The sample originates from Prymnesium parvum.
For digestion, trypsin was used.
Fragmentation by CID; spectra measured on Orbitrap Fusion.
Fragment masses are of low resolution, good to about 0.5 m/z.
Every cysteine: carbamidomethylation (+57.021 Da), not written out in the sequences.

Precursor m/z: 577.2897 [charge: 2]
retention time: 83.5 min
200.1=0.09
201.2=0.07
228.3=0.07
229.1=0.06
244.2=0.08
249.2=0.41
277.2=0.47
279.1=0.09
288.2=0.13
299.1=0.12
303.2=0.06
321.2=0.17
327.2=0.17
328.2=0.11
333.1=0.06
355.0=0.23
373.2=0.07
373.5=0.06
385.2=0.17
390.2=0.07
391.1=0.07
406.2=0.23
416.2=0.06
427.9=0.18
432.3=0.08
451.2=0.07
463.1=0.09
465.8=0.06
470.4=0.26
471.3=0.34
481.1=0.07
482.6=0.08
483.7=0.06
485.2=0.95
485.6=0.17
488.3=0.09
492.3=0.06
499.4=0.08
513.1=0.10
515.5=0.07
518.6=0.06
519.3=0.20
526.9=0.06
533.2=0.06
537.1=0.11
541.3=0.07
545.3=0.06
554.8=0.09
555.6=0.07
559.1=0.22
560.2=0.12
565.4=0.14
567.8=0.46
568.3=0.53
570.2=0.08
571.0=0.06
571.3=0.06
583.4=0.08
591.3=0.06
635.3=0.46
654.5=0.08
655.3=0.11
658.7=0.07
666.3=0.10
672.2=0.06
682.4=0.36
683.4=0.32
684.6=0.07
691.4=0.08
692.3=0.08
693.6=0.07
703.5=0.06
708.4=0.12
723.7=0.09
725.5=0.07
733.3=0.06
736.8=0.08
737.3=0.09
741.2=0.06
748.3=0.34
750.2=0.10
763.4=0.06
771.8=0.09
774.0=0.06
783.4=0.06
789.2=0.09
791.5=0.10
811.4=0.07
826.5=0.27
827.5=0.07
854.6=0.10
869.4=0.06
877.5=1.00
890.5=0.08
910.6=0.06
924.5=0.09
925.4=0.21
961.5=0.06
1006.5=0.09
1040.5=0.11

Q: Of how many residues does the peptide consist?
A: 9 residues.

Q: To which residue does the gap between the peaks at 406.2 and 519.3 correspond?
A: Delta = 113.1; match: leucine or isoleucine (L/I) (residue mass 113.1).

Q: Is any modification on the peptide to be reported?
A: The answer is no.

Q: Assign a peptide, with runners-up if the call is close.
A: LYEIFDEPK
Posterior probability: 99%

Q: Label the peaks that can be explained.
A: y7 at 877.5; precursor-H2O++ at 568.3; b2 at 277.2; y5 at 635.3; a2 at 249.2; y6 at 748.3; b3 at 406.2; b4 at 519.3; y8 at 1040.5; b5 at 666.3; y4 at 488.3; y2 at 244.2; y3 at 373.2; b7 at 910.6; b6-H2O at 763.4

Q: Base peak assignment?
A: The peak at m/z 877.5 comes from y7, that is, the last 7 residues (EIFDEPK), charge 1+.

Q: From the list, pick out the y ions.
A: y2, y3, y4, y5, y6, y7 and y8.

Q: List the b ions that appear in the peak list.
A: b2, b3, b4, b5 and b7.